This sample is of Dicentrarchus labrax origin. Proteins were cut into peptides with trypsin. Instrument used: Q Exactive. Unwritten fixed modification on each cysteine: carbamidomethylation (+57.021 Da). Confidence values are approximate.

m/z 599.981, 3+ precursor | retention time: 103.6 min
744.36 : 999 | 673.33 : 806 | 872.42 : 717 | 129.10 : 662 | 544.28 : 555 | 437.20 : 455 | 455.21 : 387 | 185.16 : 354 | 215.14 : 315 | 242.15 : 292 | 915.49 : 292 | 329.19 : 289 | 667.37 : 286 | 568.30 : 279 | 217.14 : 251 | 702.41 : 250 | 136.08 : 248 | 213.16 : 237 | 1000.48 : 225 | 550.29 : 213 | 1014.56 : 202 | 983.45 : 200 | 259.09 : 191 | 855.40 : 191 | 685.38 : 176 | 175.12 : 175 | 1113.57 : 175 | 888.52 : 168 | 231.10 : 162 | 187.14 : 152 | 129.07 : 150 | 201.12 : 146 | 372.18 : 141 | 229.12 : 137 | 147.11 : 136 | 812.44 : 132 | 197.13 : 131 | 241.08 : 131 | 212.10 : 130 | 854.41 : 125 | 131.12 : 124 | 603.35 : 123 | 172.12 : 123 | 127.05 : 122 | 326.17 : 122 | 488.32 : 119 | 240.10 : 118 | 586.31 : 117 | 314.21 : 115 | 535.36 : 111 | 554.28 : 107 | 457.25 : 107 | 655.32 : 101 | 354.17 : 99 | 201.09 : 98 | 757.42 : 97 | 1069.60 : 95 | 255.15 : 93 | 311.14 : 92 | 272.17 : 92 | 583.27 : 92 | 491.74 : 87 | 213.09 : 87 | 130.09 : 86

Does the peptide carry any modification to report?
No modifications to list.

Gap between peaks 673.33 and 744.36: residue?
Taking the difference yields 71.03, in agreement with alanine (A), residue mass 71.04.

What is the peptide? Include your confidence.
EELTLVLQQAESQGPR - 99%

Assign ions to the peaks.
{"175.12": "y1", "185.16": "internal-LV-28", "187.14": "internal-LT-28", "197.13": "internal-LT-18", "201.09": "internal-AE", "213.16": "internal-LV", "215.14": "internal-LT", "231.10": "a2", "241.08": "b2-18", "242.15": "internal-LQ", "255.15": "y2-17", "259.09": "b2", "272.17": "y2", "314.21": "internal-TLV", "329.19": "y3", "354.17": "b3-18", "372.18": "b3", "455.21": "b4-18", "457.25": "y4", "491.74": "y9-18^2", "544.28": "y5", "568.30": "b5-18", "586.31": "b5", "655.32": "y6-18", "667.37": "b6-18", "673.33": "y6", "685.38": "b6", "744.36": "y7", "854.41": "y8-18", "855.40": "y8-17", "872.42": "y8", "983.45": "y9-17", "1000.48": "y9", "1113.57": "y10"}

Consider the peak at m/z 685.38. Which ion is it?
What appears at m/z 685.38 is b6, namely the first 6 residues (EELTLV), charge 1+.